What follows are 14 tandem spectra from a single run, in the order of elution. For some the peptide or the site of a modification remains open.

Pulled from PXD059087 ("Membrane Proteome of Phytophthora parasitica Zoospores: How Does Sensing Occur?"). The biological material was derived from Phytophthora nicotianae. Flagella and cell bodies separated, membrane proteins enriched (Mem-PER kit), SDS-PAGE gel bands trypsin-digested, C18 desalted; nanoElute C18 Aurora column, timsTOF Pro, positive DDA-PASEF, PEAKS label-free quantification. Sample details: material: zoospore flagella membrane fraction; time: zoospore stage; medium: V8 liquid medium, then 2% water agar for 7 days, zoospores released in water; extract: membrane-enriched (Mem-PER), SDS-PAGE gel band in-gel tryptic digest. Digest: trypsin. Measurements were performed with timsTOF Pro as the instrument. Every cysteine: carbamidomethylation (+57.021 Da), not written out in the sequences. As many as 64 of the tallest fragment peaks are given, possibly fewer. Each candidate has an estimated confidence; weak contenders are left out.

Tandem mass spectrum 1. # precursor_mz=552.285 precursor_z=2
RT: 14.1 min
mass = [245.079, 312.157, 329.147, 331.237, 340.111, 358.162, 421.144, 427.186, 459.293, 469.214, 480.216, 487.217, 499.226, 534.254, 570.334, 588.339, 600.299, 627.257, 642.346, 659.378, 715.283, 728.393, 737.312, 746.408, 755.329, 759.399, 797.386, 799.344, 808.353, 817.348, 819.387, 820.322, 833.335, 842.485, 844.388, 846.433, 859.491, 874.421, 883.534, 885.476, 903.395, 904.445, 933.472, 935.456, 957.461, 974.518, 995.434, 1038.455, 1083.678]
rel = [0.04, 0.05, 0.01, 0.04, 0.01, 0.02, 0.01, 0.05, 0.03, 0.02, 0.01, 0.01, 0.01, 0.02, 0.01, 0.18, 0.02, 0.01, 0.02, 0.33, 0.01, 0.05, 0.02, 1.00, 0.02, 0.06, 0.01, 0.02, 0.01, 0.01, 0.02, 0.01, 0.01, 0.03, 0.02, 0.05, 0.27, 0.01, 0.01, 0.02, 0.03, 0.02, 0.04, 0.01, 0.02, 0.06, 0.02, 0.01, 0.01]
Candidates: {"EDISAEQAIK": 0.99}
Formula: C46H78N12O19
Calculated monoisotopic mass: 1102.5506 Da
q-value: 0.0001
Fragment ions: y3 +AIK at 331.237 | y4 +Q at 459.293 | y5 +E at 588.339 | y6 +A at 659.378 | y7 +S at 746.408 | y8 +I at 859.491 | y9 +D at 974.518 | b2 +ED at 245.079 | b3 +I at 358.162 | b8 at 844.388 | b9 +I at 957.461 | y5-H2O at 570.334 | y6-NH3 at 642.346 | y7-H2O at 728.393 | b4-H2O at 427.186 | b6-H2O at 627.257 | b7-H2O at 755.329 | AEQ internal at 329.147

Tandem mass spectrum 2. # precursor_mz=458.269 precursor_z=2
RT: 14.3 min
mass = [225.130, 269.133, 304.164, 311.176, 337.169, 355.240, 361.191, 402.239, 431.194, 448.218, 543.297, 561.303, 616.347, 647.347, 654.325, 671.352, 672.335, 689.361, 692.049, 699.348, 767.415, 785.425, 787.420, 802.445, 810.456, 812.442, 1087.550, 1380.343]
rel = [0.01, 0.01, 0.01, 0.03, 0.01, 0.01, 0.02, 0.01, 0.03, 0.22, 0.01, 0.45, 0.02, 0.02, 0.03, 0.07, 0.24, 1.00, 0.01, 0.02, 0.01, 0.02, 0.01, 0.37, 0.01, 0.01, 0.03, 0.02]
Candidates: {"LLAGLGSER": 0.98}
Formula: C39H70N12O13
Calculated monoisotopic mass: 914.5185 Da
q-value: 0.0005
Fragment ions: y2 +ER at 304.164 | y4 +GS at 448.218 | y5 +L at 561.303 | y7 +AG at 689.361 | y8 +L at 802.445 | b4 at 355.240 | y4-NH3 at 431.194 | y5-H2O at 543.297 | y7-H2O at 671.352 | y7-NH3 at 672.335 | y8-NH3 at 785.425

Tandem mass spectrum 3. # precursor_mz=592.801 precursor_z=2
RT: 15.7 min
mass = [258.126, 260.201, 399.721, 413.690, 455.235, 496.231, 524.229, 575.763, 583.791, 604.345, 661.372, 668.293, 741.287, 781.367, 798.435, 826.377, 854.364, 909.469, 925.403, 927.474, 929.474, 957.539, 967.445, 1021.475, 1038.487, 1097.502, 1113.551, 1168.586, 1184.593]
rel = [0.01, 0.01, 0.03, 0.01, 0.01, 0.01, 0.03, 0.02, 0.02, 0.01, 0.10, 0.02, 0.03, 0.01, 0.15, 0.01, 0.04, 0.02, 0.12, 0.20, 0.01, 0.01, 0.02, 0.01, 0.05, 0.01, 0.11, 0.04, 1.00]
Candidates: {"AWEHGCLALK": 0.99}
Formula: C53H81N15O14S
Calculated monoisotopic mass: 1183.5808 Da
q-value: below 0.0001
Protein: Uridine kinase (AM587_10009335, W2JTM8)
Protein's organism: Phytophthora nicotianae
Fragment ions: y2 +LK at 260.201 | y5 +CLA at 604.345 | y6 +G at 661.372 | y7 +H at 798.435 | y7^2+ at 399.721 | y8 +E at 927.474 | y9 +W at 1113.551 | b2 +AW at 258.126 | b4 +EH at 524.229 | b6 +GC at 741.287 | b7 +L at 854.364 | b8 +A at 925.403 | b9 +L at 1038.487 | y8-H2O at 909.469 | y8-H2O^2+ at 455.235 | a4 at 496.231 | p-H2O^2+ at 583.791 | p at 1184.593

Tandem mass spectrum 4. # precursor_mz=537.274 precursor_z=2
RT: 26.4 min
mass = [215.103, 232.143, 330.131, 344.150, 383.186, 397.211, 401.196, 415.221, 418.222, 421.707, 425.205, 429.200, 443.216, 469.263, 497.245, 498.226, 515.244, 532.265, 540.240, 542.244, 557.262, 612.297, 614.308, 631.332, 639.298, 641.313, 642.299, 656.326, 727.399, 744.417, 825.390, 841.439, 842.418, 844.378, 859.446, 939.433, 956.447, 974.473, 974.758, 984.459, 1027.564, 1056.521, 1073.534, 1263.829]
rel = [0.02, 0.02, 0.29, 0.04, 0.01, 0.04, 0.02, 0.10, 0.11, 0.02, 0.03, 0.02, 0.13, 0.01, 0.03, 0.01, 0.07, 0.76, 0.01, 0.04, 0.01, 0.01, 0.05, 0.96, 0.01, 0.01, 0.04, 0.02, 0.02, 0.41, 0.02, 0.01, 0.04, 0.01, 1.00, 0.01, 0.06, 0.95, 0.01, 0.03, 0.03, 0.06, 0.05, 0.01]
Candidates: {"VDDLVNWGR": 0.99}
Formula: C47H72N14O15
Calculated monoisotopic mass: 1072.5302 Da
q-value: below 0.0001
Protein: NADH dehydrogenase iron-sulfur protein 7 (AM587_10000696, W2HUF9)
Protein's organism: Phytophthora nicotianae
Fragment ions: y2 +GR at 232.143 | y3 +W at 418.222 | y4 +N at 532.265 | y5 +V at 631.332 | y6 +L at 744.417 | y7 +D at 859.446 | y8 +D at 974.473 | b2 +VD at 215.103 | b3 +D at 330.131 | b4 +L at 443.216 | b6 +VN at 656.326 | y3-NH3 at 401.196 | y4-NH3 at 515.244 | y5-NH3 at 614.308 | y6-NH3 at 727.399 | y7-H2O at 841.439 | b4-H2O at 425.205 | b6-NH3 at 639.298 | b7-NH3 at 825.390 | a4 at 415.221

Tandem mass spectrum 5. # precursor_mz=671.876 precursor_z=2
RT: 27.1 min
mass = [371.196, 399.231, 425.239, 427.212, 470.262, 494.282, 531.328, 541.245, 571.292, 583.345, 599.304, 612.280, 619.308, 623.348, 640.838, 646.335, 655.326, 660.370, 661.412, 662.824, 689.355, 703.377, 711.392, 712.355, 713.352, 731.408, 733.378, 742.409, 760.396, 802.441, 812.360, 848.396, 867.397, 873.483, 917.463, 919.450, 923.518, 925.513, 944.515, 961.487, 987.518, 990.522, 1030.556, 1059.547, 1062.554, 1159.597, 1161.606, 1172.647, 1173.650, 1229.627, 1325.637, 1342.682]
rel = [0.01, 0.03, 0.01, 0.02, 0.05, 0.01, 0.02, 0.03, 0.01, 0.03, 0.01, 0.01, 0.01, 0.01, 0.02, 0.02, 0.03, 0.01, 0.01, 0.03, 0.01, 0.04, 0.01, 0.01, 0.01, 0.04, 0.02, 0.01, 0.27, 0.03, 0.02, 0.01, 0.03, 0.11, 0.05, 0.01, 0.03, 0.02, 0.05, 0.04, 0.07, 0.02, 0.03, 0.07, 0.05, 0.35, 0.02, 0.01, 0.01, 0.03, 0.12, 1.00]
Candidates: {"VALDALGGAEVTAR": 0.90}
Formula: C57H99N17O20
Calculated monoisotopic mass: 1341.7252 Da
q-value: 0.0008
Fragment ions: y7 at 703.377 | y8 +G at 760.396 | y9 +L at 873.483 | y10 +A at 944.515 | y11 +D at 1059.547 | y12 +L at 1172.647 | b4 at 399.231 | b5 +A at 470.262 | b6 +L at 583.345 | ALDA internal at 371.196 | y12 isotope at 1173.650

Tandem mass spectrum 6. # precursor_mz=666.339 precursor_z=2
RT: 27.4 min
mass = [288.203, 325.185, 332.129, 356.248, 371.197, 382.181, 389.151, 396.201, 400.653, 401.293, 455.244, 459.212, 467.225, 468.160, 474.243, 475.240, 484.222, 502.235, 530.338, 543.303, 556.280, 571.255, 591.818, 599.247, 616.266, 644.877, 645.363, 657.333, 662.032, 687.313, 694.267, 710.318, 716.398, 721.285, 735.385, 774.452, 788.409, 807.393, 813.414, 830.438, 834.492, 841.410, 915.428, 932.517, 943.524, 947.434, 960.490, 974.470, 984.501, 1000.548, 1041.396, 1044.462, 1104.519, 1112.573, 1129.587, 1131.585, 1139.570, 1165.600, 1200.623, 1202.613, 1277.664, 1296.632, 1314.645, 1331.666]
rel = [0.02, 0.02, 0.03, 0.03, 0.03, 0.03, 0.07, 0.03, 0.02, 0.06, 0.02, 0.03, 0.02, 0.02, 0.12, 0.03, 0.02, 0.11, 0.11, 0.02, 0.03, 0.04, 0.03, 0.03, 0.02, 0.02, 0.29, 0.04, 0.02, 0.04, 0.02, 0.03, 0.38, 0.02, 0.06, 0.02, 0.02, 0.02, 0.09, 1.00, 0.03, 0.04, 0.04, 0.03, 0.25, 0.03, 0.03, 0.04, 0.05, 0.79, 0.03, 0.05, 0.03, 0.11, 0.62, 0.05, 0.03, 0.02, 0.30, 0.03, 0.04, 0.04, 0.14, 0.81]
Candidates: {"MAEGLNADEIIR": 0.99}
Formula: C55H94N16O20S
Calculated monoisotopic mass: 1330.6551 Da
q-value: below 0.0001
Fragment ions: y2 +IR at 288.203 | y3 +I at 401.293 | y4 +E at 530.338 | y5 +D at 645.363 | y6 +A at 716.398 | y7 +N at 830.438 | y8 +L at 943.524 | y9 +G at 1000.548 | y10 +E at 1129.587 | y11 +A at 1200.623 | b3 +MAE at 332.129 | b4 +G at 389.151 | b5 +L at 502.235 | b7 +NA at 687.313 | b10 +DEI at 1044.462 | y7-NH3 at 813.414 | y10-NH3 at 1112.573 | y11-H2O^2+ at 591.818 | b5-H2O at 484.222 | b6-NH3 at 599.247 | a5 at 474.243 | p-H2O^2+ at 657.333 | p at 1331.666 | AEGL internal at 371.197

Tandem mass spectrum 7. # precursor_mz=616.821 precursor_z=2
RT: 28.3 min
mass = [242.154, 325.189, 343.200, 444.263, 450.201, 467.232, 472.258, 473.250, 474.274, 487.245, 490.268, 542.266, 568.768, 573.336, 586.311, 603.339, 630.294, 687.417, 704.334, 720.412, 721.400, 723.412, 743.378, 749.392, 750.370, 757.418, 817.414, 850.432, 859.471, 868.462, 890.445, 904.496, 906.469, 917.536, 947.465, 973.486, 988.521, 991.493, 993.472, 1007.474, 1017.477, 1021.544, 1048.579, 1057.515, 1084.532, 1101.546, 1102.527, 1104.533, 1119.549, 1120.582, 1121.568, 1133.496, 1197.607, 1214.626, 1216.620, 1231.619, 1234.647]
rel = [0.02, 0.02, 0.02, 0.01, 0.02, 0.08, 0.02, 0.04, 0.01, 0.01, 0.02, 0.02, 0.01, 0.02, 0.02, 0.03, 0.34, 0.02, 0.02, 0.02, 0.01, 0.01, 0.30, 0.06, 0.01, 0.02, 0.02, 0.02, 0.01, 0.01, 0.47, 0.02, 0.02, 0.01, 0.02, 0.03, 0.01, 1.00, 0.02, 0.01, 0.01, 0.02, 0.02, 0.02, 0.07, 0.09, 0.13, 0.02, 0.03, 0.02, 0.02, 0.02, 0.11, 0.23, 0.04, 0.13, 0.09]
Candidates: {"LQTFLYYER": 0.99}
Formula: C59H85N13O16
Calculated monoisotopic mass: 1231.6237 Da
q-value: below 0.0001
Fragment ions: y3 +YER at 467.232 | y4 +Y at 630.294 | y5 +L at 743.378 | y6 +F at 890.445 | y7 +T at 991.493 | y8 +Q at 1119.549 | b2 +LQ at 242.154 | b3 +T at 343.200 | b4 +F at 490.268 | y3-NH3 at 450.201 | y7-H2O at 973.486 | y7-H2O^2+ at 487.245 | y8-H2O at 1101.546 | y8-NH3 at 1102.527 | b3-H2O at 325.189 | b4-H2O at 472.258 | b4-NH3 at 473.250 | b6-NH3 at 749.392

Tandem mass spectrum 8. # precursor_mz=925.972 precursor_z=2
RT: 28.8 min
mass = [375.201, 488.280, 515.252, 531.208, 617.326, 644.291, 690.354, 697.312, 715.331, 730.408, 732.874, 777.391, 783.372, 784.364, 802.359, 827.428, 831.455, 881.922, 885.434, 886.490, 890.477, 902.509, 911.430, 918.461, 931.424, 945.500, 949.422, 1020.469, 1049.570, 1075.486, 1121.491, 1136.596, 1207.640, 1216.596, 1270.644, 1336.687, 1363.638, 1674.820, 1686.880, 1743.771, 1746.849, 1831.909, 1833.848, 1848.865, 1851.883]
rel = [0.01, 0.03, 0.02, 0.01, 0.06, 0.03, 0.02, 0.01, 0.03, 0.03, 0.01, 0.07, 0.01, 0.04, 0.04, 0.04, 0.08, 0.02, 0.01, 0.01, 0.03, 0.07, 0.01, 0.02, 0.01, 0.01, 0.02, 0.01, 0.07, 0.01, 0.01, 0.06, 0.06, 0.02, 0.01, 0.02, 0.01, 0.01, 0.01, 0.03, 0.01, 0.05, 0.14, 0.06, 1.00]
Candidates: {"LADSQEASFATIELNNK": 0.90}
Formula: C79H127N21O30
Calculated monoisotopic mass: 1849.9058 Da
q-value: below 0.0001
Fragment ions: y3 +NNK at 375.201 | y4 +L at 488.280 | y5 +E at 617.326 | y6 +I at 730.408 | y7 +T at 831.455 | y8 +A at 902.509 | y9 +F at 1049.570 | y10 +S at 1136.596 | y11 +A at 1207.640 | y12 +E at 1336.687 | y13^2+ +Q at 732.874 | b5 at 515.252 | b6 +E at 644.291 | b7 +A at 715.331 | b8 +S at 802.359 | b9 +F at 949.422 | b10 +A at 1020.469 | b11 +T at 1121.491 | b13 +IE at 1363.638 | b7-H2O at 697.312 | b9-H2O at 931.424 | b12-H2O at 1216.596

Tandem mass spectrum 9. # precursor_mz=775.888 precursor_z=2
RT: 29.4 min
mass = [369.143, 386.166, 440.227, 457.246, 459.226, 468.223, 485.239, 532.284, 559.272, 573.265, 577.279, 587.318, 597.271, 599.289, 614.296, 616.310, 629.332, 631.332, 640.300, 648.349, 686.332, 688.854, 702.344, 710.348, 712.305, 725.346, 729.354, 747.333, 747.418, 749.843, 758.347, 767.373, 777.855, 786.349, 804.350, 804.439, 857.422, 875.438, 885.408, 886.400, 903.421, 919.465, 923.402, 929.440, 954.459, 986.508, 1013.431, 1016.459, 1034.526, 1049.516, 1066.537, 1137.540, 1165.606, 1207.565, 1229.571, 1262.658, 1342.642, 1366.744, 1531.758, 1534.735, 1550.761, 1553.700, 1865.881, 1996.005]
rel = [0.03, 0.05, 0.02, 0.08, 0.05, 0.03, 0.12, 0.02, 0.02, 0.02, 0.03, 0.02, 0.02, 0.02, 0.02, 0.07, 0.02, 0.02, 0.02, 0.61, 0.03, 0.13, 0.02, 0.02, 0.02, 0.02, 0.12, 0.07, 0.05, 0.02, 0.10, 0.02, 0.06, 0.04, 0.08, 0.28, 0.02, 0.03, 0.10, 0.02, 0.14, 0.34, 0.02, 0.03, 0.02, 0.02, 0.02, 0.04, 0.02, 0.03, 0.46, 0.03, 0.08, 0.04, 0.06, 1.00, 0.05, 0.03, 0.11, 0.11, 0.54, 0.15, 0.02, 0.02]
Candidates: {"SSNPVFDGVPNVYR": 0.99}
Formula: C69H103N19O22
Calculated monoisotopic mass: 1549.7525 Da
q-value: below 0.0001
Protein: Crooked neck protein 1 (AM587_10009570, W2M6S9)
Protein's organism: Phytophthora nicotianae
Fragment ions: y5 at 648.349 | y6 +V at 747.418 | y7 +G at 804.439 | y8 +D at 919.465 | y9 +F at 1066.537 | y10 +V at 1165.606 | y11 +P at 1262.658 | y12^2+ +N at 688.854 | b4 at 386.166 | b5 +V at 485.239 | b7 +FD at 747.333 | b8 +G at 804.350 | b9 +V at 903.421 | y9-NH3 at 1049.516 | b4-NH3 at 369.143 | b6-H2O at 614.296 | b8-H2O at 786.349 | b9-H2O at 885.408 | b9-NH3 at 886.400 | p-NH3^2+ at 767.373 | p at 1550.761 | PVFD internal at 459.226

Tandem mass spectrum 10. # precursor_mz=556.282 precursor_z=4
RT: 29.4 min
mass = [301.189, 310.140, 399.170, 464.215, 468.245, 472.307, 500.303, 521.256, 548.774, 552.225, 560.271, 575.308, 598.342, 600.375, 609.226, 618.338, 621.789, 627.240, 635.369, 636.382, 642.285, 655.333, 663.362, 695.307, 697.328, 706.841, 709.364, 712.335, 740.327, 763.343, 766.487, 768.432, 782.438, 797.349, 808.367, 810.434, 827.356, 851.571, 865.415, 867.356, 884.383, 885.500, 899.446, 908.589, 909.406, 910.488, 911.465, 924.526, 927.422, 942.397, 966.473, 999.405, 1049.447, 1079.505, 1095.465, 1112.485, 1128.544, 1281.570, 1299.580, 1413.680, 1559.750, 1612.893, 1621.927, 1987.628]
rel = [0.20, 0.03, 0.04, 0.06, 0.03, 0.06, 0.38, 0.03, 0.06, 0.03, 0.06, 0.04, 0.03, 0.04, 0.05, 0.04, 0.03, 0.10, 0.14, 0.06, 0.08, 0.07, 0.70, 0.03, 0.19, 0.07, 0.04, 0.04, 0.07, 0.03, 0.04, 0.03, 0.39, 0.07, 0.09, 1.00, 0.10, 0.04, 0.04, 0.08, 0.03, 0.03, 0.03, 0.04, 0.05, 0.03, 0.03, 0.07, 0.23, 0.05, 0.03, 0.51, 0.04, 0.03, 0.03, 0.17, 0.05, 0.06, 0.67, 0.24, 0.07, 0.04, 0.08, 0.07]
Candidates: {"RPVFYFIGDSITEHGSDPGK": 0.90}
Formula: C101H148N26O31
Calculated monoisotopic mass: 2221.0804 Da
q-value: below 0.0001
Fragment ions: y3 +PGK at 301.189 | y6 +GSD at 560.271 | y7 +H at 697.328 | y9 +TE at 927.422 | y9^2+ at 464.215 | y12^2+ +DSI at 621.789 | y13 +G at 1299.580 | y14^2+ +I at 706.841 | y15 +F at 1559.750 | b4 at 500.303 | b5 +Y at 663.362 | b6 +F at 810.434 | y8-H2O at 808.367 | y9-H2O at 909.406 | y13-H2O at 1281.570 | a4 at 472.307 | a5 at 635.369 | a6 at 782.438

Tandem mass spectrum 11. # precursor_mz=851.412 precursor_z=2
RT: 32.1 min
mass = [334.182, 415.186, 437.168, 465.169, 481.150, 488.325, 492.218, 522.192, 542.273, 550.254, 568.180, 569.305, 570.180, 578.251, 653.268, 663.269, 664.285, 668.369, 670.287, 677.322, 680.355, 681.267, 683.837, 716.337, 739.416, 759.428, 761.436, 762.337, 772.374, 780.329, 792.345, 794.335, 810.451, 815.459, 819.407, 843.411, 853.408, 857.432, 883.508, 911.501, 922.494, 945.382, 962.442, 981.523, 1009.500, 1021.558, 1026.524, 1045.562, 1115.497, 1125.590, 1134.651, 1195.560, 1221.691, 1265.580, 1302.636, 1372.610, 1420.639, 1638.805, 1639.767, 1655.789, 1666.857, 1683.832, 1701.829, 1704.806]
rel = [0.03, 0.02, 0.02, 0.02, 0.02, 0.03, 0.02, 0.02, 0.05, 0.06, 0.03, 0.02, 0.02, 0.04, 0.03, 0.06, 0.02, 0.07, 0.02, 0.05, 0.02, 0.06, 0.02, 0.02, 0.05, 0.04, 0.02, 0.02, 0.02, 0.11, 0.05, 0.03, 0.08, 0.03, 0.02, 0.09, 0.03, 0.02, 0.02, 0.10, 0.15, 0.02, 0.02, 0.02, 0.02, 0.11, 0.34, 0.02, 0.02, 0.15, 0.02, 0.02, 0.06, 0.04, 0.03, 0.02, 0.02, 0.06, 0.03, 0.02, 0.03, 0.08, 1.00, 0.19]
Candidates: {"M(ox)DAM(ox)SLVYGDVVELK": 0.90}
Formula: C73H120N16O26S2
Calculated monoisotopic mass: 1700.8001 Da
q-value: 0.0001
Fragment ions: y7 at 759.428 | y8 +Y at 922.494 | y9 +V at 1021.558 | y10 +L at 1134.651 | y11 +S at 1221.691 | b4 at 481.150 | b5 +S at 568.180 | b6 +L at 681.267 | b7 +V at 780.329 | b7-CH4SO at 716.337 | b7-H2O at 762.337 | a6 at 653.268 | p at 1701.829

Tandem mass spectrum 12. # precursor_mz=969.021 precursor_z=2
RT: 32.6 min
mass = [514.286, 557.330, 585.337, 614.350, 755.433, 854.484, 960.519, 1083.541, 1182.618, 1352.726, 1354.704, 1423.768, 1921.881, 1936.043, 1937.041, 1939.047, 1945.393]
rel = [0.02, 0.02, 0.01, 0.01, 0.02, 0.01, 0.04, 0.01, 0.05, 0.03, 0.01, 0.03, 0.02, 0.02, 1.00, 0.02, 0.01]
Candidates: {"ELTGLAGIVEADNHALSVK": 0.60}
Fragment ions: y10 at 1083.541 | y11 +V at 1182.618 | y13 +GI at 1352.726 | y14 +A at 1423.768 | b5 at 514.286 | b8 +AGI at 755.433 | b9 +V at 854.484 | p-NH3^2+ at 960.519 | p at 1937.041

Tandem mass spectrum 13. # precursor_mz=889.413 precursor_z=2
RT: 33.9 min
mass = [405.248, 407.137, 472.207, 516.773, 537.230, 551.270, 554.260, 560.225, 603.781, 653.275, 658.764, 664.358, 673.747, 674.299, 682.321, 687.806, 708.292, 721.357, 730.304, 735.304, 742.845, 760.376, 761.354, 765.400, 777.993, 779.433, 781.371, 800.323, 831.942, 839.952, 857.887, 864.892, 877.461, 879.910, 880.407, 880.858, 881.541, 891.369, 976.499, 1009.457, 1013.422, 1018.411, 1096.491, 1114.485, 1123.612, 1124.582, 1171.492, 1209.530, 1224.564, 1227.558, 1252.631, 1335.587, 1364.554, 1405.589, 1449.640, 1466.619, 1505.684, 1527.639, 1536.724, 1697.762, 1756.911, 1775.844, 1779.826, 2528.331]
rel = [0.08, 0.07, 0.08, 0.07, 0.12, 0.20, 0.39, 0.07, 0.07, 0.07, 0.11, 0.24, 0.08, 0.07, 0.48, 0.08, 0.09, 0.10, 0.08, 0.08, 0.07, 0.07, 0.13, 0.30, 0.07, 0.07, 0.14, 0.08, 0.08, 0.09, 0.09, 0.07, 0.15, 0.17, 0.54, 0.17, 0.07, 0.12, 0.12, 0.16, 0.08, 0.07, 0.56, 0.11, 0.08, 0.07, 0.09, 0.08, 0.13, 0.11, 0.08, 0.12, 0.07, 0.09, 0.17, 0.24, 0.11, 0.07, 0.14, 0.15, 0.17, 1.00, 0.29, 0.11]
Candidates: {"(pyro)-QSLNQQSDETLSWMK": 0.90}
Formula: C75H116N20O28S
Calculated monoisotopic mass: 1776.7989 Da
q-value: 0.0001
Fragment ions: y4 at 551.270 | y5 +L at 664.358 | y6 +T at 765.400 | y9 +SDE at 1096.491 | y10 +Q at 1224.564 | b5 at 554.260 | b6 +Q at 682.321 | b9 +SDE at 1013.422 | b10 +T at 1114.485 | b11 +L at 1227.558 | y10-H2O^2+ at 603.781 | y11-NH3 at 1335.587 | y12-NH3 at 1449.640 | y13-H2O^2+ at 781.371 | b5-NH3 at 537.230 | b11-H2O at 1209.530 | p-H2O^2+ at 880.407

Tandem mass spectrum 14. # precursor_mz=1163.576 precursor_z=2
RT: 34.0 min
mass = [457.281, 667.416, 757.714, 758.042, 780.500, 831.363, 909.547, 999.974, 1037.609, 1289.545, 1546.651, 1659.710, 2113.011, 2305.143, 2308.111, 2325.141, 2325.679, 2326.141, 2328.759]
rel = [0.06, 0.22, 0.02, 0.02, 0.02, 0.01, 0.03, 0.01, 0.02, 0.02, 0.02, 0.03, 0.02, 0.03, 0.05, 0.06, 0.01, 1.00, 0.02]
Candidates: {"TLISDDADDDEVQEIPLPNVK": 0.90}
Formula: C99H160N24O40
Calculated monoisotopic mass: 2325.1224 Da
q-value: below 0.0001
Fragment ions: y4 at 457.281 | y6 +PL at 667.416 | y7 +I at 780.500 | y8 +E at 909.547 | y9 +Q at 1037.609 | y18^2+ at 999.974 | b8 at 831.363 | b12 at 1289.545 | b14 +QE at 1546.651 | b15 +I at 1659.710 | p at 2326.141